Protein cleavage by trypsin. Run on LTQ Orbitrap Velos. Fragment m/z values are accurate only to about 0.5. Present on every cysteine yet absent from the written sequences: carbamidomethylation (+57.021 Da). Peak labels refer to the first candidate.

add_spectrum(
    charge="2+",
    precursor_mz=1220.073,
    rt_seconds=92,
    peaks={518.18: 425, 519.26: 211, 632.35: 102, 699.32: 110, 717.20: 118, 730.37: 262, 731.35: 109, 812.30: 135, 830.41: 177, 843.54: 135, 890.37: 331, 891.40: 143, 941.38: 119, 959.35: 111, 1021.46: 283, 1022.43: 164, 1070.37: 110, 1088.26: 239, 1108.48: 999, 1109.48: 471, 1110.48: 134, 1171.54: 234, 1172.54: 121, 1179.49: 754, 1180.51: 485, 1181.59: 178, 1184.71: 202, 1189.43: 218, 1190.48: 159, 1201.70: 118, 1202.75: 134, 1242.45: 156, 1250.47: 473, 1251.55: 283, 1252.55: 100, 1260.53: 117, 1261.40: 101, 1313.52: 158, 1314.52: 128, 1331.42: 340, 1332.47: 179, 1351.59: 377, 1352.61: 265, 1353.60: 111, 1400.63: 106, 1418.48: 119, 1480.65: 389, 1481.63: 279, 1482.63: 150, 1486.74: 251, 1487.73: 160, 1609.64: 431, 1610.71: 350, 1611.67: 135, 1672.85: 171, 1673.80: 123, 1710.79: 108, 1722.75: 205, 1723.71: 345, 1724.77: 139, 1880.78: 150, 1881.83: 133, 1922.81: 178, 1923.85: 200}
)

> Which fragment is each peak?
1108.48 -> y10, 1179.49 -> y11, 1180.51 -> y11 isotope, 1250.47 -> y12, 1109.48 -> y10 isotope, 1609.64 -> y15, 1480.65 -> y14, 1351.59 -> y13, 1610.71 -> y15 isotope, 1331.42 -> b13, 890.37 -> y8, 1021.46 -> y9, 1251.55 -> y12 isotope, 1481.63 -> y14 isotope, 1352.61 -> y13 isotope, 1088.26 -> b10, 1189.43 -> b11, 519.26 -> y5, 1722.75 -> y16, 1332.47 -> b13 isotope, 830.41 -> b8, 1022.43 -> y9 isotope, 1190.48 -> b11 isotope, 1313.52 -> b13-H2O, 1242.45 -> b12-H2O, 1880.78 -> y18, 891.40 -> y8 isotope, 812.30 -> b8-H2O, 1881.83 -> y18 isotope, 941.38 -> b9-H2O, 1418.48 -> b14, 717.20 -> b7, 1260.53 -> b12, 959.35 -> b9, 1070.37 -> b10-H2O, 699.32 -> b7-H2O, 632.35 -> y6, 1261.40 -> b12 isotope

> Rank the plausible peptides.
  TEEQAASLEETAASMEELTATVK [very high, 99%]

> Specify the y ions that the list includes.
y5, y6, y8, y9, y10, y11, y12, y13, y14, y15, y16 and y18.